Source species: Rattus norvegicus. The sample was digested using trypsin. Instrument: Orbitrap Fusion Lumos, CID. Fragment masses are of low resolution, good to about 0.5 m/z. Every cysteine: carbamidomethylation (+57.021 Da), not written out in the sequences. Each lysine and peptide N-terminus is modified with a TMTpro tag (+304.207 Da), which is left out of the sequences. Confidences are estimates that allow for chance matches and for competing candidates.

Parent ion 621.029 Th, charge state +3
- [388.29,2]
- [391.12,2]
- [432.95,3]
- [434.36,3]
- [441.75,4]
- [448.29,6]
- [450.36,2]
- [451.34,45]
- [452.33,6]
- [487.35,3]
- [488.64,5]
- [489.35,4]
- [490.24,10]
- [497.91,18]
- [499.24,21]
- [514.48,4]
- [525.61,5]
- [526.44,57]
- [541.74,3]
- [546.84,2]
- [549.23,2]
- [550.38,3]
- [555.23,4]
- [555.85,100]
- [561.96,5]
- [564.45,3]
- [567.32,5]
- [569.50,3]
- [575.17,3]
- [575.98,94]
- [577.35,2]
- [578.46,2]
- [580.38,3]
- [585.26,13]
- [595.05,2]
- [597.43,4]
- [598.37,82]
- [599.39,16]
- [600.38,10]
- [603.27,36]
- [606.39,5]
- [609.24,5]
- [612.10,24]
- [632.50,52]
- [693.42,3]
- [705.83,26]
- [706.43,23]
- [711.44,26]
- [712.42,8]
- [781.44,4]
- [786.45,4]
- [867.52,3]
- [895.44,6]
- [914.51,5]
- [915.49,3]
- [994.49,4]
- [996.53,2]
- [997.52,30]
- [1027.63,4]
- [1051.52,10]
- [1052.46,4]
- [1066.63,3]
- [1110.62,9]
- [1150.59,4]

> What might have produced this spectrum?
{"AFGEDAVGVIFK": "firm, 99%"}

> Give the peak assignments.
448.29  b6++
451.34  y1+
452.33  y1+ iso1
497.91  b7++
526.44  b8++
575.98  b9++
598.37  y2+
599.39  y2+ iso1
632.50  b10++
693.42  y3-H2O+
705.83  b11++
711.44  y3+
712.42  y3+ iso1
867.52  y5+
895.44  b6+
994.49  b7+
1051.52  b8+
1052.46  b8+ iso1
1150.59  b9+

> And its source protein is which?
Phosphatidylinositol 4,5-bisphosphate 3-kinase catalytic subunit beta isoform (Pik3cb, Q9Z1L0), residues 794 to 805.